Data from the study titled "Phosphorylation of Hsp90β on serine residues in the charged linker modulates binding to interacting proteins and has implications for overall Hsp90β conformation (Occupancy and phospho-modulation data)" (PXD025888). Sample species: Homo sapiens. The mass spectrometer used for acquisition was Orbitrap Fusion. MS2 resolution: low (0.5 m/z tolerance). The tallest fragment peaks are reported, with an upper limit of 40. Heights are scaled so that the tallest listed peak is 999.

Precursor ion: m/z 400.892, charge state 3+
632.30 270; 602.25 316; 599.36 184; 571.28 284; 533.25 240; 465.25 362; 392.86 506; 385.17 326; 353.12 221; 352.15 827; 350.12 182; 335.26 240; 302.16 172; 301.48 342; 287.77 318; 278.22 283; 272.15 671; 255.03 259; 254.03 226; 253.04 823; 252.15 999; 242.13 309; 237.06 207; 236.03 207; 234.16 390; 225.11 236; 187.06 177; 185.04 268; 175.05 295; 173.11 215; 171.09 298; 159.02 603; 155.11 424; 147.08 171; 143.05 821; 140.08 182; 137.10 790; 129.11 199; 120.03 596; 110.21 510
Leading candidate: DHVLHVTFPK(+8)
Conf.: very high
Alternatives: none
Monoisotopic mass: 1199.6542 Da; Share of listed intensity explained: 41%; From protein: Poly(A)-specific ribonuclease PARN (PARN, O95453); Organism: Homo sapiens
Ion assignments: imm H (110.21); imm F (120.03); y1-H2O (137.10); y1 (155.11); a2 (225.11); y2-H2O (234.16); y2 (252.15); b5^2 (301.48); b3 (352.15); b3 iso1 (353.12); b4 (465.25); y5 (599.36); b5 (602.25)